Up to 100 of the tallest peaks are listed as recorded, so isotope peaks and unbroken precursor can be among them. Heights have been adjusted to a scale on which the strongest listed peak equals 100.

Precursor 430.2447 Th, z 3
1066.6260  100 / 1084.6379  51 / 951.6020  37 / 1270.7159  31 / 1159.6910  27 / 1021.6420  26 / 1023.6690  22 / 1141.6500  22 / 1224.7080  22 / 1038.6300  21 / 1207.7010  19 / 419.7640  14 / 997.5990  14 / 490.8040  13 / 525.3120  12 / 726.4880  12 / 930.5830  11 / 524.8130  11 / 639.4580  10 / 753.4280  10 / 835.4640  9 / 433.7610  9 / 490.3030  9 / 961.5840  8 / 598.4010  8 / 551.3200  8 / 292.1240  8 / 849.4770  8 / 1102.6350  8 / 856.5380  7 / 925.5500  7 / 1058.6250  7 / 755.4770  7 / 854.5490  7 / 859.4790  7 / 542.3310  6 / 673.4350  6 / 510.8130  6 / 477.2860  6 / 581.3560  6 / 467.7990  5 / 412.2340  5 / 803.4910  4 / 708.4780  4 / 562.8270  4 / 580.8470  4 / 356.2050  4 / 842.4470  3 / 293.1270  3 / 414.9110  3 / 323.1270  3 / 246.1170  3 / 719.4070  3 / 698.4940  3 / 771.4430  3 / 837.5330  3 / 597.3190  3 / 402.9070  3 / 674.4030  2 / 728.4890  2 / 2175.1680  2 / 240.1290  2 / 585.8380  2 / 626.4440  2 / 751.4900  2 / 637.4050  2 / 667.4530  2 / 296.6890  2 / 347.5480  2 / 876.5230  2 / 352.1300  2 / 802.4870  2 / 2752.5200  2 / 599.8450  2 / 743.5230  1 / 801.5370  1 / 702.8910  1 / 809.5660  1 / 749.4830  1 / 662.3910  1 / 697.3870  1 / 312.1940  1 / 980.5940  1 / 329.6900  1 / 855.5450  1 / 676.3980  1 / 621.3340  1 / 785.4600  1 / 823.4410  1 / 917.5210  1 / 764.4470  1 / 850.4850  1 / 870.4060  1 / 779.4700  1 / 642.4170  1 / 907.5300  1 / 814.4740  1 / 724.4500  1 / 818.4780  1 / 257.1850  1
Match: ETQKKRLLSW
Estimated confidence: 99%
Other contenders: none
Modifications: none
Chemical formula: C58H97N17O16
Bond coverage: 8 of 9
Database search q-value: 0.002
Residues the ladder does not order: none
Fragment ions:
292.1240  y2
293.1270  y2 isotope
433.7610  b7-H2O(2+)
490.3030  b8-H2O(2+)
490.8040  b8-NH3(2+)
597.3190  b5-H2O
674.4030  y5
753.4280  b6-H2O
771.4430  b6
785.4600  y6-NH3
802.4870  y6
930.5830  y7
980.5940  b8-NH3
997.5990  b8
1058.6250  y8
1066.6260  b9-H2O
1084.6379  b9
1141.6500  y9-H2O
1159.6910  y9

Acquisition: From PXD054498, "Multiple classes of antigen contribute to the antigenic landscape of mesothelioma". Organism(s): Homo sapiens. Sample details: material: pleural effusion cells; clinical group: epithelioid malignant pleural mesothelioma; extract: HLA class I peptides (W6/32 immunoprecipitation). Protease: none. The measurements were made on Bruker Daltonics timsTOF series.